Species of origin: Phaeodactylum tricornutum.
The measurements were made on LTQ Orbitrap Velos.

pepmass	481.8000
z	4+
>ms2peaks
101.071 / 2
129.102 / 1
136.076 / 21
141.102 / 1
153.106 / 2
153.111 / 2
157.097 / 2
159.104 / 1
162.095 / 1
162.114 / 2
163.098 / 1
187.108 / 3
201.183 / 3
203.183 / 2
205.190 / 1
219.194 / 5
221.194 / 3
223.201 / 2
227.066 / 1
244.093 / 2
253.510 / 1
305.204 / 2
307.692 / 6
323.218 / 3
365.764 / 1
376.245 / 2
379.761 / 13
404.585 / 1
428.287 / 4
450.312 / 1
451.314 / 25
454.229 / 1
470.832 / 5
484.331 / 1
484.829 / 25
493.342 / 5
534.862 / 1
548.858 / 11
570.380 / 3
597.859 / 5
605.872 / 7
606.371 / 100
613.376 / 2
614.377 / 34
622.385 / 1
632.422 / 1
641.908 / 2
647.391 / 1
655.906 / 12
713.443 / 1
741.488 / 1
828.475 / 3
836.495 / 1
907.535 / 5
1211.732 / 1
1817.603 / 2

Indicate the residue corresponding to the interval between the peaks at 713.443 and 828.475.
The step is 115.032; aspartate (D) has residue mass 115.027 and matches it.

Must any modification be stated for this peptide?
Yes, record an iTRAQ 8-plex tag on the N-terminus and an iTRAQ 8-plex tag on K11.

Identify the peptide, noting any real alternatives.
(itraq8)-ALRLPLQDVYK(itraq8) - 99%

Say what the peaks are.
101.071 -> immonium Q | 136.076 -> immonium Y | 244.093 -> int QD | 307.692 -> y2++ | 323.218 -> b3++ | 376.245 -> b1 | 379.761 -> b4++ | 428.287 -> b5++ | 451.314 -> y1 | 454.229 -> int PLQD | 484.829 -> b6++ | 548.858 -> b7++ | 597.859 -> b8-NH3++ | 606.371 -> b8++ | 614.377 -> y2 | 647.391 -> b9-NH3++ | 655.906 -> b9++ | 713.443 -> y3 | 741.488 -> b4-NH3 | 828.475 -> y4 | 1211.732 -> b8